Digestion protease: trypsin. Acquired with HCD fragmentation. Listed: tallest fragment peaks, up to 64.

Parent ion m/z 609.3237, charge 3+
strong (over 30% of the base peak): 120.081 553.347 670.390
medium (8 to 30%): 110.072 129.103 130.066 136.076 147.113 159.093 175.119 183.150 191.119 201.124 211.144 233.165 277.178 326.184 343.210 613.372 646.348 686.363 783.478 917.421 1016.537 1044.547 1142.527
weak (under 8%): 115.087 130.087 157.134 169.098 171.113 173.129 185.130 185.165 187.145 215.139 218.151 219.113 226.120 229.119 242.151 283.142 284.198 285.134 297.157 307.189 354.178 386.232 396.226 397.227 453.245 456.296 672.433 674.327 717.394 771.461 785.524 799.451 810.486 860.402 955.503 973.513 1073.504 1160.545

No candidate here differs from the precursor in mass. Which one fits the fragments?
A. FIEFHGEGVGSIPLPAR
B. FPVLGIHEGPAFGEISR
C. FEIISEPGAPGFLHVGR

A, i.e. FIEFHGEGVGSIPLPAR. b and y ions with a match: 11 for A, 1 for B and 1 for C.

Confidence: 99%
Assigned peaks: 175.119 y1 | 343.210 y3 | 456.296 y4 | 553.347 y5 | 277.178 y5^2 | 810.486 y8 | 674.327 b5 | 860.402 b7 | 917.421 b8 | 1073.504 b10 | 1160.545 b11 | 326.184 y3-NH3 | 397.227 y8-NH3^2 | 1142.527 b11-H2O | 233.165 a2 | 169.098 int PA | 173.129 int SI-CO | 183.150 int IP-CO | 201.124 int SI | 211.144 int IP | 285.134 int FH | 110.072 imm. H | 120.081 imm. F